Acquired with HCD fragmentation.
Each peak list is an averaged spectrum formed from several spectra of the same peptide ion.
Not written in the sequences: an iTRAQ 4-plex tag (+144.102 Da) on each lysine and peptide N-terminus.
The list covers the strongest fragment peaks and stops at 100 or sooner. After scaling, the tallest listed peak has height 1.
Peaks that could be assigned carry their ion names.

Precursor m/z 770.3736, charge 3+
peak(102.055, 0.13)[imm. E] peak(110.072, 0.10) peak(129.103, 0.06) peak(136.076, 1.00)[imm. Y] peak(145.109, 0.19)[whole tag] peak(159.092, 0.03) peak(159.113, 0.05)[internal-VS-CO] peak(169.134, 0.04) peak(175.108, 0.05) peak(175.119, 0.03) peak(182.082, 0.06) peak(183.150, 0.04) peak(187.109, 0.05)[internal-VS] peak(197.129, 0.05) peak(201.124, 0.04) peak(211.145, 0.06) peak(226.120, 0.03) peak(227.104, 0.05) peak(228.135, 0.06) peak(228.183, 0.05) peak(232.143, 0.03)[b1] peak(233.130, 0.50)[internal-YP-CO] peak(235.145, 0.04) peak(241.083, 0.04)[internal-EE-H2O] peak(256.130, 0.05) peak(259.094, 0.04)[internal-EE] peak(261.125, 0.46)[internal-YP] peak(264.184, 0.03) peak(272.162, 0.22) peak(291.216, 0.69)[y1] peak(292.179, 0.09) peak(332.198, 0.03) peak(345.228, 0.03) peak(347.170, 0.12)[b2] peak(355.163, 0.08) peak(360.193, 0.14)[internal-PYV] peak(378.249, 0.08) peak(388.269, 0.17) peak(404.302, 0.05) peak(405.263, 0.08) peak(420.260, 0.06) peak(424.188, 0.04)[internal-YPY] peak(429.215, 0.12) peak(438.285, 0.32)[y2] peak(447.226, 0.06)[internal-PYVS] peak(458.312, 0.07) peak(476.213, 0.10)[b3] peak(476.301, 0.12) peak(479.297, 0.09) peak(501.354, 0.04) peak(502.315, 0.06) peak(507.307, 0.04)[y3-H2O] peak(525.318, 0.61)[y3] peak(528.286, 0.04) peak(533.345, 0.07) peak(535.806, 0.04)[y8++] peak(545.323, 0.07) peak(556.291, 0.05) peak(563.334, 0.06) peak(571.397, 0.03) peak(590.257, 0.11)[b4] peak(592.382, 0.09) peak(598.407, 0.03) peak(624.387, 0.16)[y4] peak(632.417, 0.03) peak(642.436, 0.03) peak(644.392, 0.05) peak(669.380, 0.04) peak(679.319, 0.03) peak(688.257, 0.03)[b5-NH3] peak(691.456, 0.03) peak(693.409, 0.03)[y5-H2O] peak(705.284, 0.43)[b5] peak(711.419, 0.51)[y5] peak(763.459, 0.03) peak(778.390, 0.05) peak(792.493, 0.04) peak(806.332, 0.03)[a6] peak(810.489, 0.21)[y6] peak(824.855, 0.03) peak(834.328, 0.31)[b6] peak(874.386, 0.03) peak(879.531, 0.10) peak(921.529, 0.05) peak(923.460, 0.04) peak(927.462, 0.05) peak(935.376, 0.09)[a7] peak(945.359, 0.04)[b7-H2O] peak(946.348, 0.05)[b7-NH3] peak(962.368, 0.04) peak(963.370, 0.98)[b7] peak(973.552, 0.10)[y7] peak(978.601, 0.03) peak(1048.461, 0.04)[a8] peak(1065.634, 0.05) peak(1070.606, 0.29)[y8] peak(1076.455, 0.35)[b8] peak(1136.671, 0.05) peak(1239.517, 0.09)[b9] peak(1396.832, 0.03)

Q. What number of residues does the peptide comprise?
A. Length: 17 residues.

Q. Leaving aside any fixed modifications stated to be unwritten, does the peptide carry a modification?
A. No, nothing to report.

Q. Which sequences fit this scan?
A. SDENDEEIYPYVSVSFK
Match confidence: 0.99

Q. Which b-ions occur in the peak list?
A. b1, b2, b3, b4, b5, b6, b7, b8 and b9.

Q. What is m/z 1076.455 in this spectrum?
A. Ion: b8. m/z: 1076.455. Corresponds to the first 8 residues (SDENDEEI), charge 1+.

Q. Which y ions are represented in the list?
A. y1, y2, y3, y4, y5, y6, y7 and y8.